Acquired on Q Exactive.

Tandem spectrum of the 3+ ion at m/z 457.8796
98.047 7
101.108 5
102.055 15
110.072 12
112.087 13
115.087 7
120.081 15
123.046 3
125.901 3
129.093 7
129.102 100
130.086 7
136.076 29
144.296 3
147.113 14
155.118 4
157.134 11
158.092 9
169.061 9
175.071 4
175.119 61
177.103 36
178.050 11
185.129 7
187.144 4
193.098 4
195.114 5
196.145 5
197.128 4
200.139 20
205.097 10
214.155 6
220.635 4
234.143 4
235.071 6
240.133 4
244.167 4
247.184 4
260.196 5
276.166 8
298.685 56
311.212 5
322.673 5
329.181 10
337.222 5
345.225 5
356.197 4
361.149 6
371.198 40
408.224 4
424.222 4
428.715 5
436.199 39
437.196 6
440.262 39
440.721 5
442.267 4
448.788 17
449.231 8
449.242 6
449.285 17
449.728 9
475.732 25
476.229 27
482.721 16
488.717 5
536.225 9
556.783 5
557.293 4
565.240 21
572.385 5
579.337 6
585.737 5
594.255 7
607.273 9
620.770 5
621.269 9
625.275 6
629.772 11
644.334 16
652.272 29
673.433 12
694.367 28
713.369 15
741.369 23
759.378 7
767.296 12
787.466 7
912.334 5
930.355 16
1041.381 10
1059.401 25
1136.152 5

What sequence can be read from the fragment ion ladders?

Precursor at m/z 457.8796 and 3+, hence neutral mass 1370.617 Da.

For the y series, read from the C-terminus and start from water plus a proton (19.018):
y1 175.119: +156.101 = R
y2 276.166: +101.047 = T
y3 436.199: +160.033 = C(+57.02)
y4 565.240: +129.041 = E
y5 652.272: +87.032 = S
y6 767.296: +115.024 = D
y7 930.355: +163.059 = Y
y8 1059.401: +129.046 = E
Gap from the last y ion to MH+: 312.22 = a stretch that the mass alone does not identify

b ladder, read from the N-terminal end, beginning with a proton (1.007):
b2 185.129: +184.122 = possibly A + L/I (order not shown)
b4 442.267: +257.138 = possibly E + K, or R + T (order not shown)

Across the two ladders, b 185.129 to the complement of y 1059.401: 128.10 = K

Partial sequence: [184.122]KEYDSEC(cam)TR.

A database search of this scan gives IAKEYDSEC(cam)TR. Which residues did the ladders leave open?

IA accounts for the 184.122 gap (calc. 184.121).
Its calculated mass is 1370.614 Da, and the precursor gives 1370.617.

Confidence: 99%
Peaks accounted for: 101.108 -> imm K | 102.055 -> imm E | 112.087 -> imm R-NH3 | 136.076 -> imm Y | 157.134 -> a2 | 158.092 -> y1-NH3 | 175.119 -> y1 | 185.129 -> b2 | 276.166 -> y2 | 329.181 -> internal AKE | 436.199 -> y3 | 437.196 -> y3 isotope | 442.267 -> b4 | 565.240 -> y4 | 585.737 -> y9-NH3++ | 594.255 -> y9++ | 620.770 -> y10-H2O++ | 629.772 -> y10++ | 652.272 -> y5 | 767.296 -> y6 | 930.355 -> y7 | 1041.381 -> y8-H2O | 1059.401 -> y8